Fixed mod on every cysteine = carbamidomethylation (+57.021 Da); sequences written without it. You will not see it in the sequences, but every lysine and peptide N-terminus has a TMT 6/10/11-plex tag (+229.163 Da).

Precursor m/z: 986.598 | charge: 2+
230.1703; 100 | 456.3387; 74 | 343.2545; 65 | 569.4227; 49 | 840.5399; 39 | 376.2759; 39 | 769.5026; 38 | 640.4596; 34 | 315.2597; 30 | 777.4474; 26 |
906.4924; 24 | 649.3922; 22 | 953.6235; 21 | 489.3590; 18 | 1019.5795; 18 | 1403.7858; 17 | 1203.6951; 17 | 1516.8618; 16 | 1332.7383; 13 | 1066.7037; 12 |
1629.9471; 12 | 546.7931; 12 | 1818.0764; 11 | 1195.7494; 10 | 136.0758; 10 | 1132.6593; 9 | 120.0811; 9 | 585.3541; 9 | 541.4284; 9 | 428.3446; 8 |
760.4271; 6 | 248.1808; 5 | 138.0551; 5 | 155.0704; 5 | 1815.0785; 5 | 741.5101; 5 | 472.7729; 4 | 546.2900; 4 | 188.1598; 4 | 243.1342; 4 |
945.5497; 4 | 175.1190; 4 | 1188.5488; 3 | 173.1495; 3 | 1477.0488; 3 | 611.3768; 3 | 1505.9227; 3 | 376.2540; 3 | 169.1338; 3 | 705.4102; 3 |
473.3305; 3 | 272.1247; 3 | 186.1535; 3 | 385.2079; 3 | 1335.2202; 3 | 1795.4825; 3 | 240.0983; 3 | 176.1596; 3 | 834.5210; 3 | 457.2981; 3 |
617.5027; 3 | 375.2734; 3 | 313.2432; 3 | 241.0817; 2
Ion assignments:
- 230.1703: intact tag
- 243.1342: internal LE
- 272.1247: internal AEA
- 315.2597: a1
- 343.2545: b1
- 376.2759: y1
- 385.2079: internal LAEA
- 428.3446: a2
- 456.3387: b2
- 489.3590: y2
- 541.4284: a3
- 569.4227: b3
- 640.4596: b4
- 649.3922: y3
- 741.5101: a5
- 760.4271: y4-NH3
- 769.5026: b5
- 777.4474: y4
- 840.5399: b6
- 906.4924: y5
- 953.6235: b7
- 1019.5795: y6
- 1066.7037: b8
- 1132.6593: y7
- 1195.7494: b9
- 1203.6951: y8
- 1332.7383: y9
- 1403.7858: y10
- 1516.8618: y11
- 1629.9471: y12
Likeliest peptide: LLLAEALLEQCLK 99%
Modified residues: only the fixed ones; Formula: C84[13C]8H160N18[15N]2O24S; Monoisotopic mass: 1971.1844 Da; Cleavages seen: 12 of 12; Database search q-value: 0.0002; Residues whose order the peaks leave open: none

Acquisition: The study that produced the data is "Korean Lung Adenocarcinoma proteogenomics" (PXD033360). Sample source (organism): Homo sapiens. Conditions of this sample: material: lung tissue; clinical group: never-smoker lung adenocarcinoma without EGFR or ALK alteration; extract: tryptic peptides, high-pH reversed-phase fraction, global proteome; fraction: 24. The digestion used trypsin. Fragmentation by HCD; spectra measured on Q Exactive.